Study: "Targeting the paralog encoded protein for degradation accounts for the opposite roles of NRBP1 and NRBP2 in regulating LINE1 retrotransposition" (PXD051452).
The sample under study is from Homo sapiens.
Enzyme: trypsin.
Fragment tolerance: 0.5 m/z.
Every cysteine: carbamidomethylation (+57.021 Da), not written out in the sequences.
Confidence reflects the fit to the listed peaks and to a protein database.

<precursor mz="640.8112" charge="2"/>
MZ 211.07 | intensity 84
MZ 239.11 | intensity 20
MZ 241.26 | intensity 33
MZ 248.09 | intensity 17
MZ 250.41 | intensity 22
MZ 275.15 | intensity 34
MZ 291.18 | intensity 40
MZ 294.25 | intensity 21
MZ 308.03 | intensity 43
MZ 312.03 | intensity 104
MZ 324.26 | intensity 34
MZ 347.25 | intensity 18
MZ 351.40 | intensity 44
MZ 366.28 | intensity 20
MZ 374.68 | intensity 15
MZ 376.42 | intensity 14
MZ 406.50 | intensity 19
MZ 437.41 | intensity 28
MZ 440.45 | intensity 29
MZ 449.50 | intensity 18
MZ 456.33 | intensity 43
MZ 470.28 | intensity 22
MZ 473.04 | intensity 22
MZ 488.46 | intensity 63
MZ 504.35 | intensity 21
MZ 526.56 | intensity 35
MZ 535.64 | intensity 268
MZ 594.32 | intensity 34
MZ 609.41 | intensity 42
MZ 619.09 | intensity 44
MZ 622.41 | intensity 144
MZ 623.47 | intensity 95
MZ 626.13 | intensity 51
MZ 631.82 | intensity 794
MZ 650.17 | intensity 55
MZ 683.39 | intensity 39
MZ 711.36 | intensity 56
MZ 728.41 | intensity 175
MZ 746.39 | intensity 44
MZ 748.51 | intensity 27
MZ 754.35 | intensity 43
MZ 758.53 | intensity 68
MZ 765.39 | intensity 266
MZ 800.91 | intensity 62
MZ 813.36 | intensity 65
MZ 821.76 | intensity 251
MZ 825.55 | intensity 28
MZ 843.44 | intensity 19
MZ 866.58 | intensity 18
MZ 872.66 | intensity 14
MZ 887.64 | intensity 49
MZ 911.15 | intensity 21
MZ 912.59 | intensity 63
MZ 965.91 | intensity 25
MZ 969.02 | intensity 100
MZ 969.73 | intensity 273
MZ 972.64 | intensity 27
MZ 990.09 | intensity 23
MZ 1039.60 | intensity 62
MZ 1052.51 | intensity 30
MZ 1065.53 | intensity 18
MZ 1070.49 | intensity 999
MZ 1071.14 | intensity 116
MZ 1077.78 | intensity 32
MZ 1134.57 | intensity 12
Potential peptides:
* (+26)-AITGFDDPFSGK | moderate
Peaks accounted for: 1070.49 is y10 | 631.82 is precursor-H2O^2 | 969.73 is y9 | 535.64 is y10^2 or y5 | 765.39 is y7 | 728.41 is b7-H2O | 312.03 is b3 | 211.07 is b2 | 912.59 is y8 | 488.46 is a5 | 746.39 is b7 | 351.40 is b4-H2O | 291.18 is y3 | 1052.51 is y10-H2O | 825.55 is b8-H2O | 294.25 is b3-H2O | 843.44 is b8 | 1134.57 is b11